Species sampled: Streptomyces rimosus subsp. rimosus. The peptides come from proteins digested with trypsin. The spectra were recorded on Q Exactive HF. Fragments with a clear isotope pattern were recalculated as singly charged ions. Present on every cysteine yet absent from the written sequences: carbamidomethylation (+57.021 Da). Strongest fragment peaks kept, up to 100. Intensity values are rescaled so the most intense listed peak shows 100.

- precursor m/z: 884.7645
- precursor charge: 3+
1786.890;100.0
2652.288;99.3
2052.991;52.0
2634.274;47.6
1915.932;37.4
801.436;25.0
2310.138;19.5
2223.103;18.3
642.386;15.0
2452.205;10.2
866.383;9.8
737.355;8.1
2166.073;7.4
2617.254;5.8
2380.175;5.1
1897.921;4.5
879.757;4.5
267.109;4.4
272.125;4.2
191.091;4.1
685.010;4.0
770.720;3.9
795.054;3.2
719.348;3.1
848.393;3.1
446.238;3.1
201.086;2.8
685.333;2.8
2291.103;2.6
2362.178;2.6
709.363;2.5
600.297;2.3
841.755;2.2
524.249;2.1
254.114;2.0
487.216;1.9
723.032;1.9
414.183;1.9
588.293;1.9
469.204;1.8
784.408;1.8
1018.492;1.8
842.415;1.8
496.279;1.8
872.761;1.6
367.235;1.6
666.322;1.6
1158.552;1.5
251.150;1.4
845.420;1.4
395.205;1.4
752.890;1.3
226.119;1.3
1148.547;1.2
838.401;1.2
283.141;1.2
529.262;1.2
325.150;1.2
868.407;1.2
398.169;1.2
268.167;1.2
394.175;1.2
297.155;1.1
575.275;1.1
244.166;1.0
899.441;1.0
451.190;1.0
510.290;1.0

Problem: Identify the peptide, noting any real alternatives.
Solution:
1) EAAASGLHEPNAMVVSTADAAGRPSSR [99%]

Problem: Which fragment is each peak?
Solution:
  1786.890 y18
  2652.288 p
  2052.991 y20
  1915.932 y19
  801.436 y8
  2310.138 y23
  2223.103 y22
  2452.205 y25
  737.355 b8
  2166.073 y21
  1897.921 y19-H2O
  267.109 int. HE
  272.125 b3
  719.348 b8-H2O
  848.393 b9-H2O
  446.238 y4
  201.086 b2
  709.363 a8
  600.297 b7
  841.755 y26(3+)
  254.114 b3-H2O
  487.216 b6
  414.183 int. PNAM
  588.293 y12(2+)
  469.204 b6-H2O
  784.408 y8-NH3
  1018.492 y20-NH3(2+)
  1158.552 y12-NH3
  251.150 int. LH
  845.420 y17(2+)
  395.205 int. SGLH
  752.890 y15(2+)
  1148.547 b12
  283.141 int. PNA
  325.150 b4-H2O
  899.441 y9-NH3